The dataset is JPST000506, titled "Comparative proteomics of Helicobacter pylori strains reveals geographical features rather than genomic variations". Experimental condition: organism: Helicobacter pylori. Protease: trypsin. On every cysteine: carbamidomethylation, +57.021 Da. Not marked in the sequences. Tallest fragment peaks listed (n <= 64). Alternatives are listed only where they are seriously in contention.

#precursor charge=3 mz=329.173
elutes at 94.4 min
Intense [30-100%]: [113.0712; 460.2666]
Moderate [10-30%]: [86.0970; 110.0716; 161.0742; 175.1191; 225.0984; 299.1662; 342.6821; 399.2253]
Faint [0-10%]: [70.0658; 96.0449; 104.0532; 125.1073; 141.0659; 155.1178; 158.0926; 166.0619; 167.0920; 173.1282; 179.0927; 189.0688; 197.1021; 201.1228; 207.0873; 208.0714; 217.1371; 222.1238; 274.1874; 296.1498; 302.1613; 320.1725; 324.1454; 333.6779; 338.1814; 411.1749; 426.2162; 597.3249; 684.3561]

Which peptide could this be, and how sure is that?
GMLSHWVR - 99%

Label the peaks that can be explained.
| m/z | ion |
|---|---|
| 175.1191 | y1 |
| 274.1874 | y2 |
| 460.2666 | y3 |
| 597.3249 | y4 |
| 299.1662 | y4++ |
| 684.3561 | y5 |
| 342.6821 | y5++ |
| 399.2253 | y6++ |
| 189.0688 | b2 |
| 158.0926 | y1-NH3 |
| 222.1238 | y3-NH3++ |
| 333.6779 | y5-H2O++ |
| 161.0742 | a2 |
| 173.1282 | LS-CO internal |
| 197.1021 | SH-CO internal |
| 201.1228 | LS internal |
| 207.0873 | SH-H2O internal |
| 225.0984 | SH internal |
| 296.1498 | HW-CO internal |
| 320.1725 | LSH-H2O internal |
| 324.1454 | HW internal |
| 338.1814 | LSH internal |
| 411.1749 | SHW internal |
| 86.0970 | L/I immonium |
| 104.0532 | M immonium |
| 110.0716 | H immonium |

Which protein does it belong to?
Nickel-dependent hydrogenase large subunit (EGM89_00825, A0AB74KMF6, Helicobacter pylori), residues 485 to 492 (not unique: other genes encoding it, 32).

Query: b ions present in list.
b2.